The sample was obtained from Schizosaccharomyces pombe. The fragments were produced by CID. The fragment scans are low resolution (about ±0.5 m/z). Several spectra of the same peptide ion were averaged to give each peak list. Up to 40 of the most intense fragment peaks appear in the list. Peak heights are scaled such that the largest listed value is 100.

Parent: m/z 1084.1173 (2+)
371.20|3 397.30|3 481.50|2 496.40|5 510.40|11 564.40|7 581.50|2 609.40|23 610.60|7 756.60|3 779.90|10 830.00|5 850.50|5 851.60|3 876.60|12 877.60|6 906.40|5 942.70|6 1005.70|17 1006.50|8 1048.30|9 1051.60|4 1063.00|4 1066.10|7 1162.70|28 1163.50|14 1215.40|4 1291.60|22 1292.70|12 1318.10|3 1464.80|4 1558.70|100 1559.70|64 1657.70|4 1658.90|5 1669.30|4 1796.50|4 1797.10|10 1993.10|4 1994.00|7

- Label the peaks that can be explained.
  371.20 y3+, 850.50 y7+, 1162.70 y10+, 1291.60 y11+, 1558.70 y14+, 779.90 y14++, 942.70 y17++, 397.30 b4+, 510.40 b5+, 609.40 b6+, 876.60 b9+, 1005.70 b10+, 1464.80 b14+, 1797.10 b17+, 1993.10 b19+, 481.50 y4-H2O+, 581.50 a6+, 610.60 b6+ iso1, 851.60 y7+ iso1, 877.60 b9+ iso1, 1163.50 y10+ iso1, 1292.70 y11+ iso1, 1559.70 y14+ iso1

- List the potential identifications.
  AVILLVPGLEPSQFGFQPVR
Probability correct: 99%

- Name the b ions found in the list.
  b4, b5, b6, b9, b10, b14, b17 and b19.

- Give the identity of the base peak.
  m/z 1558.70: y14+, the last 14 residues (PGLEPSQFGFQPVR), charge 1+.

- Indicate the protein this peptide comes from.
  Uncharacterized exonuclease C637.09 (SPAC637.09, O94443), residues 133 to 152.

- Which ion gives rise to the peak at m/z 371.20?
  m/z 371.20 is assigned as y3+, that is, the last 3 residues (PVR), charge 1+.